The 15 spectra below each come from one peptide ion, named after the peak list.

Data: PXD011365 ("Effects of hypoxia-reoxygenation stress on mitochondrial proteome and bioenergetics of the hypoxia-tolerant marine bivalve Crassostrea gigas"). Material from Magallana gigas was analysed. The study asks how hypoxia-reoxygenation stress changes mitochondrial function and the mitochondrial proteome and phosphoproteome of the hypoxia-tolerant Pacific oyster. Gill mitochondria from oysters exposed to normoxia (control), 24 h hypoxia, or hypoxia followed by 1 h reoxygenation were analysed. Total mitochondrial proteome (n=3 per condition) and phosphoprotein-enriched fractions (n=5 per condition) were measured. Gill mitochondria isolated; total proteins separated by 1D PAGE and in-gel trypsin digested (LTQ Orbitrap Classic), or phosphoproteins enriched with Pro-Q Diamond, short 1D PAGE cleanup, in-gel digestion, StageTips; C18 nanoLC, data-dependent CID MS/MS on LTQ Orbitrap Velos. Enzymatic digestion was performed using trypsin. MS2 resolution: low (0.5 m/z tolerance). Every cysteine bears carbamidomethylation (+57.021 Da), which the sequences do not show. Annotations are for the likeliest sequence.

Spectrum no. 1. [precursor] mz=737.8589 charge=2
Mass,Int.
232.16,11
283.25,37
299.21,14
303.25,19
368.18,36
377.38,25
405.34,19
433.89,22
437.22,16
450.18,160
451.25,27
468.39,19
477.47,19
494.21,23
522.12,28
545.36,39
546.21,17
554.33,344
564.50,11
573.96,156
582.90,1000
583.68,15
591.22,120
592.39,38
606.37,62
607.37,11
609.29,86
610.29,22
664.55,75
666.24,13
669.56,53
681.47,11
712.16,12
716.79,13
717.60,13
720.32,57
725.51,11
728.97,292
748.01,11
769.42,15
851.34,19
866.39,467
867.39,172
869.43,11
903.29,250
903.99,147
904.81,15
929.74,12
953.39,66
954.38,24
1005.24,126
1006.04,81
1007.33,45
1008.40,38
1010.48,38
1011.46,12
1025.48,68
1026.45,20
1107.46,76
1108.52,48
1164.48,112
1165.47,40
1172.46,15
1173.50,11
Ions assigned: 450.18 [y4], 606.37 [y6], 866.39 [y8], 433.89 [y8^2], 953.39 [y9], 1010.48 [y10], 1107.46 [y11], 554.33 [y11^2], 1164.48 [y12], 582.90 [y12^2], 368.18 [b3], 522.12 [b5], 609.29 [b6], 1025.48 [b10], 1172.46 [b11], 545.36 [y11-18^2], 573.96 [y12-18^2], 591.22 [b6-18], 1007.33 [b10-18], 494.21 [a5], 728.97 [p-18^2], 451.25 [y4+i], 592.39 [b6-18+i], 607.37 [y6+i], 610.29 [b6+i], 867.39 [y8+i], 954.38 [y9+i], 1011.46 [y10+i], 1026.45 [b10+i], 1108.52 [y11+i], 1165.47 [y12+i], 1173.50 [b11+i]
Best hit: FYGPGSPYGVFAGR
Match probability: 99%
Could also be: none
Calculated monoisotopic mass: 1473.7041 Da; Intensity explained: 75%

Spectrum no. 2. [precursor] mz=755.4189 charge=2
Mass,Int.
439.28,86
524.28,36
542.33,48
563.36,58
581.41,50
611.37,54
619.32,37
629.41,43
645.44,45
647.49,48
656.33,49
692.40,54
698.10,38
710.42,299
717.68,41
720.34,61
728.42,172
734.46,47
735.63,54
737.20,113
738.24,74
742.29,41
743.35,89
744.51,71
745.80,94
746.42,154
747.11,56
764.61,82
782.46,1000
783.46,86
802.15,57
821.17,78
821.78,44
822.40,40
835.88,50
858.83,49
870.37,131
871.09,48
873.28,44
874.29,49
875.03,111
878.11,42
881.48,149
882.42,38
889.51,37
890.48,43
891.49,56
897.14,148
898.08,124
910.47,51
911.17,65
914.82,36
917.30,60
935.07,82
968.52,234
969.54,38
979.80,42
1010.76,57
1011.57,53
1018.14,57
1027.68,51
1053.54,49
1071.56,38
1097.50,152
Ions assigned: 439.28 [y3], 782.46 [y6], 881.48 [y7], 968.52 [y8], 1097.50 [y9], 542.33 [b5], 629.41 [b6], 728.42 [b7], 1071.56 [b10], 524.28 [b5-18], 611.37 [b6-18], 710.42 [b7-18], 1053.54 [b10-18], 746.42 [p-18^2], 783.46 [y6+i], 882.42 [y7+i], 969.54 [y8+i]
Best hit: VVTLESVPFVYTR
Match probability: 99%
Could also be: none
Calculated monoisotopic mass: 1508.8239 Da; Intensity explained: 48%

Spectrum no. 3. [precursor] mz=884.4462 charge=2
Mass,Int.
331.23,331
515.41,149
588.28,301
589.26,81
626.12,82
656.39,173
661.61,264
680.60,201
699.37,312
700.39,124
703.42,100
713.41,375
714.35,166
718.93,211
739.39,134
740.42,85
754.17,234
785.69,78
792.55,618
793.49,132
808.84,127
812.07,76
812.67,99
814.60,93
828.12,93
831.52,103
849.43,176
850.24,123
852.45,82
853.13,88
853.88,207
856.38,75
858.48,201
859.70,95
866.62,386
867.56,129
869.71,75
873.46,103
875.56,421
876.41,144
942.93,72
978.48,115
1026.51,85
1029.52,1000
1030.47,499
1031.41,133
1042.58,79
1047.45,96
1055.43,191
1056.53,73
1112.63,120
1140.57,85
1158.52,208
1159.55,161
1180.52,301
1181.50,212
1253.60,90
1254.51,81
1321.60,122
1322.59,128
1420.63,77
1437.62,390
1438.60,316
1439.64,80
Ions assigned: 331.23 [y3], 588.28 [y6], 703.42 [y7], 831.52 [y8], 1029.52 [y10], 515.41 [y10^2], 1158.52 [y11], 1321.60 [y12], 718.93 [y13^2], 792.55 [y14^2], 739.39 [b6], 1180.52 [b10], 1437.62 [b13], 1140.57 [y11-18], 1047.45 [b9-18], 1420.63 [b13-17], 875.56 [p-18^2], 589.26 [y6+i], 1030.47 [y10+i], 1159.55 [y11+i], 1181.50 [b10+i], 1438.60 [b13+i]
Best hit: ALFDYEPTKDSGLPSK
Match probability: 99%
Could also be: none
Calculated monoisotopic mass: 1766.8727 Da; Intensity explained: 50%

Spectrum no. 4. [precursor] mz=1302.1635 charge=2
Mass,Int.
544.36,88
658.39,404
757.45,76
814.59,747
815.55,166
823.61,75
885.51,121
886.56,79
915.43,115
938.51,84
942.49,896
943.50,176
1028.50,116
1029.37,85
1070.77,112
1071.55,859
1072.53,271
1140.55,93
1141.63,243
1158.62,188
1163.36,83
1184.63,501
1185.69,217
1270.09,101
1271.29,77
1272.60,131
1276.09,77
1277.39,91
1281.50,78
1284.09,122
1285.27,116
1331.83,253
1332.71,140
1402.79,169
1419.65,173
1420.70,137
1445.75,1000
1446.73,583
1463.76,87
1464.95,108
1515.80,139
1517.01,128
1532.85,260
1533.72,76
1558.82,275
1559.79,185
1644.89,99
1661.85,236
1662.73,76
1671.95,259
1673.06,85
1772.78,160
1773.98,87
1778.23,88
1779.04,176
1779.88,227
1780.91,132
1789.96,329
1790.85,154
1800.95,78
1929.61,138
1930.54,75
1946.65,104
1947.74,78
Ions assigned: 544.36 [y4], 658.39 [y5], 757.45 [y6], 814.59 [y7], 885.51 [y8], 942.49 [y9], 1071.55 [y10], 1184.63 [y11], 1331.83 [y12], 1445.75 [y13], 1558.82 [y14], 1671.95 [y15], 1800.95 [y16], 1158.62 [b10], 1272.60 [b11], 1419.65 [b12], 1532.85 [b13], 1661.85 [b14], 1789.96 [b16], 915.43 [b8-17], 1028.50 [b9-17], 1140.55 [b10-18], 1141.63 [b10-17], 1515.80 [b13-17], 1644.89 [b14-17], 1772.78 [b16-17], 815.55 [y7+i], 886.56 [y8+i], 943.50 [y9+i], 1029.37 [b9-17+i], 1072.53 [y10+i], 1185.69 [y11+i], 1332.71 [y12+i], 1420.70 [b12+i], 1446.73 [y13+i], 1533.72 [b13+i], 1559.79 [y14+i], 1662.73 [b14+i], 1673.06 [y15+i], 1773.98 [b16-17+i], 1790.85 [b16+i]
Best hit: NGEINFQELINFIEGAGVNLQQR
Match probability: 99%
Could also be: none
Calculated monoisotopic mass: 2602.3140 Da; Intensity explained: 80%; Protein match: EF-hand domain-containing protein (A0A8W8MDN1); Organism: Magallana gigas

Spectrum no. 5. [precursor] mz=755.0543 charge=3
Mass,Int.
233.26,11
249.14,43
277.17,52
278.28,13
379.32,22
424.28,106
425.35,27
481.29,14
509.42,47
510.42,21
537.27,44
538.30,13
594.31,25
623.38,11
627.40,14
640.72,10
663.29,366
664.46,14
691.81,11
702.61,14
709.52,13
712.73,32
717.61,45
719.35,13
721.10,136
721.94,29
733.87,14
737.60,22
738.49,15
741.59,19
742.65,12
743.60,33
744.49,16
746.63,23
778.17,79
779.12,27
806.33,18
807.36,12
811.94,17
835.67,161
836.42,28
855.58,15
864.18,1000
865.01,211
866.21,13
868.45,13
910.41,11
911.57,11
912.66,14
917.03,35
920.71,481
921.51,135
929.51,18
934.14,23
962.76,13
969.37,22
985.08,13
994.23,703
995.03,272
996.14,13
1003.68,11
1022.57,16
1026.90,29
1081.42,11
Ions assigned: 721.10 [y13^2], 778.17 [y14^2], 835.67 [y15^2], 864.18 [y16^2], 920.71 [y17^2], 994.23 [y18^2], 663.29 [y18^3], 277.17 [b2], 424.28 [b3], 537.27 [b4], 594.31 [b5], 249.14 [a2], 509.42 [a4], 425.35 [b3+i], 538.30 [b4+i]
Best hit: LYFIGDNPSVDIVGANLYHR
Match probability: 90%
Could also be: none
Calculated monoisotopic mass: 2262.1433 Da; Intensity explained: 69%

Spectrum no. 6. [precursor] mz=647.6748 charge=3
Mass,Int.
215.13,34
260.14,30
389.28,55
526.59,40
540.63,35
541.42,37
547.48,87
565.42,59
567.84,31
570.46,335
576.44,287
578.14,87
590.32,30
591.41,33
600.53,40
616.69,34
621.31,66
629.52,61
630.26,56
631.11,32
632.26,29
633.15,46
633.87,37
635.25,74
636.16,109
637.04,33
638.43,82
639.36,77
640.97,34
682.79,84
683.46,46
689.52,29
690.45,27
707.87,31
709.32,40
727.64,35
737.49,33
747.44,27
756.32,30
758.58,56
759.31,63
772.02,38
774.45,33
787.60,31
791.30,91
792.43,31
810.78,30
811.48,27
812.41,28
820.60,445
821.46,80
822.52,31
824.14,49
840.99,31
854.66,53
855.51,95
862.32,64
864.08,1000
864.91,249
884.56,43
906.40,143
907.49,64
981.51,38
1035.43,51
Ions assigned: 709.32 [y6], 707.87 [y13^2], 772.02 [y14^2], 547.48 [y15^3], 864.08 [y16^2], 576.44 [y16^3], 215.13 [b2], 683.46 [b7], 570.46 [y16-18^3], 820.60 [y15^2 or b8]
Best hit: TLSPQGVHIEGLENYGVK
Match probability: 85%
Could also be: none
Calculated monoisotopic mass: 1940.0003 Da; Intensity explained: 45%; Protein match: Plexin-A4 (A0A8W8LRW1); Organism: Magallana gigas

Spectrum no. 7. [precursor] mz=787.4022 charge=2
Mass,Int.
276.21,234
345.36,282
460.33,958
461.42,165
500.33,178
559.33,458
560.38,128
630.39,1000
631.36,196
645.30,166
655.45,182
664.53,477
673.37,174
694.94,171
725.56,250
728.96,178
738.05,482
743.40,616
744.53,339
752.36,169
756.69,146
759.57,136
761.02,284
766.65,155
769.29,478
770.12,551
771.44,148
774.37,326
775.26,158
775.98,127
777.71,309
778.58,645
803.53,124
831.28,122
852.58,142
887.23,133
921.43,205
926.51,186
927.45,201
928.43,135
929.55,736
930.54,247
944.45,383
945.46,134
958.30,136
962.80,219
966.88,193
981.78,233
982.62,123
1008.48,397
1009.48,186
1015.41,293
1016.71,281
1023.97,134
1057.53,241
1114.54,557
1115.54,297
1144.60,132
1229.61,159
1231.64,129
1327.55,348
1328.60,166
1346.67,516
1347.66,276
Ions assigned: 345.36 [y3], 460.33 [y4], 559.33 [y5], 630.39 [y6], 743.40 [y7], 929.55 [y8], 1057.53 [y9], 1144.60 [y10], 1231.64 [y11], 1346.67 [y12], 738.05 [y13^2], 645.30 [b6], 831.28 [b7], 944.45 [b8], 1015.41 [b9], 1114.54 [b10], 1229.61 [b11], 926.51 [b8-18], 927.45 [b8-17], 778.58 [p-18^2], 461.42 [y4+i], 560.38 [y5+i], 631.36 [y6+i], 744.53 [y7+i], 928.43 [b8-17+i], 930.54 [y8+i], 945.46 [b8+i], 1115.54 [b10+i], 1347.66 [y12+i]
Best hit: VQDSSQWLAVDLGR
Match probability: 99%
Could also be: none
Calculated monoisotopic mass: 1572.7896 Da; Intensity explained: 56%

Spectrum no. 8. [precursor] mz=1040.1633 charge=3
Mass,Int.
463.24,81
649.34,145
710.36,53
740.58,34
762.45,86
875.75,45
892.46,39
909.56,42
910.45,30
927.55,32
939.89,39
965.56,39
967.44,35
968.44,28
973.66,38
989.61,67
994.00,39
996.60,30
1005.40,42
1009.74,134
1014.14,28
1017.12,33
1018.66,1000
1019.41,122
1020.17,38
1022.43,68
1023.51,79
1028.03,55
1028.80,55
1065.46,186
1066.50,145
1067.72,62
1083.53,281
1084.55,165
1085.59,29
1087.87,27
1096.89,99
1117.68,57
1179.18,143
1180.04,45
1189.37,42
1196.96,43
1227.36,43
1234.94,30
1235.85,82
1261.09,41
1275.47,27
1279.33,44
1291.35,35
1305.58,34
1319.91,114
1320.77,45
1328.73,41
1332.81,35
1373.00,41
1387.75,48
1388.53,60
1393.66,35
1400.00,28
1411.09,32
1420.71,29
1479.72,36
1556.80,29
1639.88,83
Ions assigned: 463.24 [y4], 649.34 [y6], 762.45 [y7], 989.61 [y9], 1305.58 [y12], 1479.72 [y14], 1018.66 [y20^2], 1096.89 [y22^2], 927.55 [b10], 1083.53 [b12], 1639.88 [b18], 1065.46 [b23^2], 1179.18 [b25^2], 1235.85 [b26^2], 1279.33 [b27^2], 1328.73 [b28^2], 1009.74 [y20-18^2], 710.36 [b8-17], 909.56 [b10-18], 967.44 [b11-17], 1319.91 [b28-18^2], 1420.71 [b30-18^2], 968.44 [b11-17+i], 1084.55 [b12+i]
Best hit: QNIGGEGASLGVPSDSAVSSDNSNLLSVSDNK
Match probability: 90%
Could also be: none
Calculated monoisotopic mass: 3117.4698 Da; Intensity explained: 62%

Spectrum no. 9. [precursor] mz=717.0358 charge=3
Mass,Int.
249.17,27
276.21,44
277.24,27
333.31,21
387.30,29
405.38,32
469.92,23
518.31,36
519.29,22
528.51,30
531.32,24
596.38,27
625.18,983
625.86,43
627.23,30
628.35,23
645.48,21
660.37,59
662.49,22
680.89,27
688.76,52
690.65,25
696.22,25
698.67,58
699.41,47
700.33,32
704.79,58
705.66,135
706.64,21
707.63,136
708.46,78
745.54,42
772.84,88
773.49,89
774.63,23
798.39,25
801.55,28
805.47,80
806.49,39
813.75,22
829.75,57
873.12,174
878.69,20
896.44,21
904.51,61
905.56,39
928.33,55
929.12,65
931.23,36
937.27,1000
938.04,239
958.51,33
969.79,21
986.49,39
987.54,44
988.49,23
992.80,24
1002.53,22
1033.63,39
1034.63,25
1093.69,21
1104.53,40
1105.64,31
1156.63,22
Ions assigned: 531.32 [y4], 660.37 [y5], 773.49 [y6], 772.84 [y13^2], 873.12 [y15^2], 937.27 [y16^2], 276.21 [b2], 405.38 [b3], 596.38 [b10^2], 625.18 [b11^2], 745.54 [b13^2], 707.63 [y12-18^2], 774.63 [y6+i]
Best hit: FQESLIEKTDGQLENIER
Match probability: 90%
Could also be: none
Calculated monoisotopic mass: 2148.0699 Da; Intensity explained: 57%; Protein match: Charged multivesicular body protein 6 (A0A8W8MJJ7); Organism: Magallana gigas

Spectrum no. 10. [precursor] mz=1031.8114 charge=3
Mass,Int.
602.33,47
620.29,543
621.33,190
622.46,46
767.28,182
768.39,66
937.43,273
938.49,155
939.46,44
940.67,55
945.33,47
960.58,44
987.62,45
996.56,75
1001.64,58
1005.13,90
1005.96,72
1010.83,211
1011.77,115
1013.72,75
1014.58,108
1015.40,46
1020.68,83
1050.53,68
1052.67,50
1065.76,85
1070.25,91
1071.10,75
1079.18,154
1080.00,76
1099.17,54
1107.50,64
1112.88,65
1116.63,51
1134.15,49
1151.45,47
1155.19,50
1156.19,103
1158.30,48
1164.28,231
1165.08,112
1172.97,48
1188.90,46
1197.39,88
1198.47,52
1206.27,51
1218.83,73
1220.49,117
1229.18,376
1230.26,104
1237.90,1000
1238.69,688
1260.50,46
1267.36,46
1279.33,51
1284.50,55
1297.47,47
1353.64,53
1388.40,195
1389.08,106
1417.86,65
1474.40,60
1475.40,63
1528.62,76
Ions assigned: 620.29 [y6], 767.28 [y7], 937.43 [y9], 1050.53 [y10], 1197.39 [y11], 1284.50 [y12], 1001.64 [b9], 1079.18 [b19^2], 1107.50 [b20^2], 1164.28 [b21^2], 1237.90 [b22^2], 1388.40 [b25^2], 1474.40 [b27^2], 602.33 [y6-18], 1070.25 [b19-18^2], 621.33 [y6+i], 768.39 [y7+i], 938.49 [y9+i], 1198.47 [y11+i]
Best hit: GVFHGIENFINEASYMSM[Oxidation]IGLM[Oxidation]PGFGDK
Match probability: 85%
Could also be: GVFHGIENFINEASYM[Oxidation]SMIGLM[Oxidation]PGFGDK, 5%
Too few site-determining ions to place the modification firmly.
Calculated monoisotopic mass: 3092.4082 Da; Intensity explained: 47%

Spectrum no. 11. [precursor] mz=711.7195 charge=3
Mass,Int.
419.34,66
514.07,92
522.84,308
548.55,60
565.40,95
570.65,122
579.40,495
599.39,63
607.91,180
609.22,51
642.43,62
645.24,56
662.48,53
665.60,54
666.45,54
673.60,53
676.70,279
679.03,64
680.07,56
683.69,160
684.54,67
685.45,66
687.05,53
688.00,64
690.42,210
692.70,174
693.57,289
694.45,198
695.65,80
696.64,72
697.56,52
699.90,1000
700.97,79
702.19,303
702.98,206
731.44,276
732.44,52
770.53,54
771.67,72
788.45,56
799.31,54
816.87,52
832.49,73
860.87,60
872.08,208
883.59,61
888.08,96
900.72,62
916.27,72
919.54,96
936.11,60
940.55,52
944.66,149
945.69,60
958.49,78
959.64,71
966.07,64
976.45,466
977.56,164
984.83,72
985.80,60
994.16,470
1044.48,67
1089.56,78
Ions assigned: 731.44 [y6], 832.49 [y7], 919.54 [y8], 976.45 [y9], 1089.56 [y10], 673.60 [y12^2], 788.45 [b7], 1044.48 [b9], 522.84 [b9^2], 579.40 [b10^2], 607.91 [b11^2], 702.19 [b13^2], 888.08 [b16^2], 944.66 [b17^2], 994.16 [b18^2], 732.44 [y6+i], 977.56 [y9+i]
Best hit: RGVVFDNQQIGSTPQFLVK
Match probability: 99%
Could also be: none
Calculated monoisotopic mass: 2132.1378 Da; Intensity explained: 39%

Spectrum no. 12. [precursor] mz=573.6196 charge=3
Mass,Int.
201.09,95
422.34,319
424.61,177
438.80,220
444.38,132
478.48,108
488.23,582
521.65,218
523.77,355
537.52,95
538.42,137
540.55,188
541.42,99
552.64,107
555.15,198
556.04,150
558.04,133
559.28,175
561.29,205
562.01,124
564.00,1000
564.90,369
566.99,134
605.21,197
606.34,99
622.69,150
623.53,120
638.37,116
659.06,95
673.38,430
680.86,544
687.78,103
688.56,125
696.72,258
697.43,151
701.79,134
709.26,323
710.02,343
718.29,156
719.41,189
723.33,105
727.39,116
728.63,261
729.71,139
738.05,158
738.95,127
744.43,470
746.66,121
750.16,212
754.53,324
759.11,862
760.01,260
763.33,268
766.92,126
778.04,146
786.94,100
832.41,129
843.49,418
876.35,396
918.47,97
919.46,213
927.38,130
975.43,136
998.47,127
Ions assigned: 444.38 [y4], 559.28 [y5], 673.38 [y6], 744.43 [y7], 843.49 [y8], 422.34 [y8^2], 766.92 [y14^2], 763.33 [b7], 876.35 [b8], 438.80 [b8^2], 975.43 [b9], 488.23 [b9^2], 523.77 [b10^2], 638.37 [b12^2], 786.94 [b15^2], 727.39 [y7-17], 778.04 [b15-18^2]
Best hit: VSGVECMIVANDPTVK
Match probability: 99%
Could also be: none
Calculated monoisotopic mass: 1717.8379 Da; Intensity explained: 32%

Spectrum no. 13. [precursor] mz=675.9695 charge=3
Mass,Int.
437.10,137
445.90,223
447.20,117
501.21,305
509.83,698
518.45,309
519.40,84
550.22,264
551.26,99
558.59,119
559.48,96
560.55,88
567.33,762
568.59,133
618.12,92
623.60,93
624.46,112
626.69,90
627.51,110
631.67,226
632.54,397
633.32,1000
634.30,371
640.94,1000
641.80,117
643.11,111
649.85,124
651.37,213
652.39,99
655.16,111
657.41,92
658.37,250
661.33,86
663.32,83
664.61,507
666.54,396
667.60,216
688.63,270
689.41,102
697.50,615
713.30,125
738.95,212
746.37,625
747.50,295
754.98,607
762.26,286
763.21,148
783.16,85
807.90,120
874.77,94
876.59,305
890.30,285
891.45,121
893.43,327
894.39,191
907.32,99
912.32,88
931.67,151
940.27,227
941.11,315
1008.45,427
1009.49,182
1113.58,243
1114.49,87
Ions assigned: 518.45 [y4], 633.32 [y5], 746.37 [y6], 893.43 [y7], 447.20 [y7^2], 1008.45 [y8], 738.95 [y12^2], 550.22 [b4], 762.26 [b6], 890.30 [b7], 445.90 [b7^2], 509.83 [b8^2], 567.33 [b9^2], 640.94 [b10^2], 697.50 [b11^2], 754.98 [b12^2], 876.59 [b14^2], 519.40 [y4+i], 551.26 [b4+i], 634.30 [y5+i], 747.50 [y6+i], 763.21 [b6+i], 891.45 [b7+i], 894.39 [y7+i], 1009.49 [y8+i]
Best hit: YRDDPDQQDFIDGWQK
Match probability: 99%
Could also be: none
Calculated monoisotopic mass: 2024.8864 Da; Intensity explained: 60%

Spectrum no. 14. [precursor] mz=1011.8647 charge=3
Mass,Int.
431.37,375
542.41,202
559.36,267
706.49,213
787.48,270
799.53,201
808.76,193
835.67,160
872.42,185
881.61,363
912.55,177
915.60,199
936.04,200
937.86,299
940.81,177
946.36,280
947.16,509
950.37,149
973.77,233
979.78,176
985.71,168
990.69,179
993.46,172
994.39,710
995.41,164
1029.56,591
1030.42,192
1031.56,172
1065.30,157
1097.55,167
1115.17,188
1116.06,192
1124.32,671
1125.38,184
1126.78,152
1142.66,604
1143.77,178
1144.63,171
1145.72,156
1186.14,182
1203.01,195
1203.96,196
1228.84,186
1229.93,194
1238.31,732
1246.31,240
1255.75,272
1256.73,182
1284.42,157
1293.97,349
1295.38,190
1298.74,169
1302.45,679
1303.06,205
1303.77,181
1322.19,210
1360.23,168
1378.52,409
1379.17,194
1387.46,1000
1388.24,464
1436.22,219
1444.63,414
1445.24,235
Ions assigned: 431.37 [y4], 559.36 [y5], 787.48 [y7], 915.60 [y8], 1029.56 [y9], 1142.66 [y10], 1255.75 [y11], 881.61 [y15^2], 1116.06 [y19^2], 1228.84 [y21^2], 706.49 [b6], 1124.32 [b19^2], 1238.31 [b21^2], 1302.45 [b22^2], 1387.46 [b24^2], 1444.63 [b25^2], 799.53 [b14-18^2], 1115.17 [b19-18^2], 1030.42 [y9+i], 1143.77 [y10+i], 1256.73 [y11+i]
Best hit: SLFDDKPVEIQELTYIINQDIQGLNK
Match probability: 99%
Could also be: none
Calculated monoisotopic mass: 3032.5706 Da; Intensity explained: 45%

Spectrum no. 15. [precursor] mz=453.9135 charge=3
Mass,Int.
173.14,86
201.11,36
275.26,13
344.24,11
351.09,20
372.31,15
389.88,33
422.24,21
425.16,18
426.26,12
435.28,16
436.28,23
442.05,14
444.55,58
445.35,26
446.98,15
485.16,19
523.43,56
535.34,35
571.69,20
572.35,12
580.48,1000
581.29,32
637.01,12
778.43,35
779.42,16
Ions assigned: 523.43 [y8^2], 580.48 [y9^2], 201.11 [b2], 173.14 [a2]
Best hit: SINWQDLVEKK
Match probability: 90%
Could also be: none
Calculated monoisotopic mass: 1358.7194 Da; Intensity explained: 71%